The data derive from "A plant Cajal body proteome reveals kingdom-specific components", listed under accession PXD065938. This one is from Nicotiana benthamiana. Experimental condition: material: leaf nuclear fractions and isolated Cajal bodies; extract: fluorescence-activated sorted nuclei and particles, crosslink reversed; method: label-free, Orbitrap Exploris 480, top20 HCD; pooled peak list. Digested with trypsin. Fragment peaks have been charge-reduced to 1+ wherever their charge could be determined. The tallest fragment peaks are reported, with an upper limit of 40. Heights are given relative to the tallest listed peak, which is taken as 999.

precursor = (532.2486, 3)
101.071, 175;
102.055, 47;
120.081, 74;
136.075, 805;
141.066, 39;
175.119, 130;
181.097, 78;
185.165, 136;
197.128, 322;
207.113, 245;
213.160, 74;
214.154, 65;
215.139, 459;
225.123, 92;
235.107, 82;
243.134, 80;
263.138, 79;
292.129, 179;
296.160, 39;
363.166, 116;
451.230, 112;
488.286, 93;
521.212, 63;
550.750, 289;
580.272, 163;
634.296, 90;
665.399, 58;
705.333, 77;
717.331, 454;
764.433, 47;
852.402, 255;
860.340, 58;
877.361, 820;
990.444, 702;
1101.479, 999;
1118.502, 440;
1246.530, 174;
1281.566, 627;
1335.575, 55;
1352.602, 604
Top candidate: ELAYQIC[Carbamidomethyl]HEFER, probability 99%
Molecular formula: C70H103N19O22S | Precursor error: -0.4 ppm | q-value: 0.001 | Observed mass: 1593.724 Da | Order taken from the database: E1-L2, F10-E11
Peaks accounted for:
101.071  Imm-Q
102.055  a1
120.081  Imm-F
136.075  Imm-Y
175.119  y1
207.113  int AY-28
215.139  a2
225.123  b2-18
235.107  int AY
243.134  b2
292.129  int YQ
296.160  b3-18
363.166  int AYQ
451.230  y3
550.750  y8-18^2
580.272  y4
717.331  y5
860.340  y6-17
877.361  y6
990.444  y7
1101.479  y8-17
1118.502  y8
1281.566  y9
1335.575  y10-17
1352.602  y10